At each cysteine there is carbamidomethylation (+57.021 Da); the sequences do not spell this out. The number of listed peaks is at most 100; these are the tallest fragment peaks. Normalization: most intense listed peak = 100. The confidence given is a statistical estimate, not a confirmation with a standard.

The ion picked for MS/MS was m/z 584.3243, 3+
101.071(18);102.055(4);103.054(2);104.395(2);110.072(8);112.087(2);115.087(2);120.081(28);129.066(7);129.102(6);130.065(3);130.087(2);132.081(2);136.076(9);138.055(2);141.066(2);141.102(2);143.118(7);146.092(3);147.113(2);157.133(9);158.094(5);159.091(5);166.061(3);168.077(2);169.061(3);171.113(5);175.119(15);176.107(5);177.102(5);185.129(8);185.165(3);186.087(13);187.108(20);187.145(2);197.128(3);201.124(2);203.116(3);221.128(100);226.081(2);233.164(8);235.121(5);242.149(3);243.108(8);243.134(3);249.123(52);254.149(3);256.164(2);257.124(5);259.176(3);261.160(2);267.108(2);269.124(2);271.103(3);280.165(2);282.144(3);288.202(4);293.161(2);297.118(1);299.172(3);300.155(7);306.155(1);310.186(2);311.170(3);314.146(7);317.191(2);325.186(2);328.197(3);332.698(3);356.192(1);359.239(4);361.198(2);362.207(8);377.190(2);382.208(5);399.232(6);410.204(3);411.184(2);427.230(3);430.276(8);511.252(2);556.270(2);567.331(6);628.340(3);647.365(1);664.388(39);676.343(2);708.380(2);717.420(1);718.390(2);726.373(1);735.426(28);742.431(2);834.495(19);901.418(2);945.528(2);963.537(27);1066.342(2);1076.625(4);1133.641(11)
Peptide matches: {"TFIAGQGIEVAPHAAIR": "99%"}
Monoisotopic mass: 1749.9526 Da | Matched intensity: 75% | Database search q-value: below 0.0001 | Protein match: N5-carboxyaminoimidazole ribonucleotide synthase (purK, A0ABR4R8L6) | Organism: Bordetella bronchiseptica | Order not fixed by the main ion series: T1-F2, A4-Q6
Peak labels:
m/z 175.119: y1
m/z 288.202: y2
m/z 359.239: y3
m/z 430.276: y4
m/z 567.331: y5
m/z 664.388: y6
m/z 332.698: y6++
m/z 735.426: y7
m/z 834.495: y8
m/z 963.537: y9
m/z 1076.625: y10
m/z 1133.641: y11
m/z 249.123: b2
m/z 362.207: b3
m/z 158.094: y1-NH3
m/z 647.365: y6-NH3
m/z 945.528: y9-H2O
m/z 221.128: a2
m/z 129.066: int AG
m/z 143.118: int GI-CO
m/z 157.133: int IA-CO
m/z 171.113: int GI
m/z 185.129: int IA
m/z 186.087: int GQ
m/z 233.164: int FI-CO
m/z 235.121: int PH
m/z 242.149: int IAG
m/z 243.108: int GQG
m/z 243.134: int IE
m/z 256.164: int AAI
m/z 257.124: int AGQ
m/z 261.160: int FI
m/z 282.144: int GIE-H2O
m/z 299.172: int QGI
m/z 300.155: int GIE
m/z 306.155: int APH
m/z 314.146: int AGQG
m/z 356.192: int GQGI
m/z 377.190: int APHA
m/z 101.071: immonium Q
m/z 102.055: immonium E
m/z 110.072: immonium H
m/z 112.087: immonium R-NH3
m/z 120.081: immonium F

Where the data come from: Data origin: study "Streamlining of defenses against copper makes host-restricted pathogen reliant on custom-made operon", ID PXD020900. The sample is from Bordetella bronchiseptica. Experimental condition: material: cells; medium: Stainer-Scholte medium. Proteins were proteolysed with trypsin. Analysis was carried out on Q Exactive.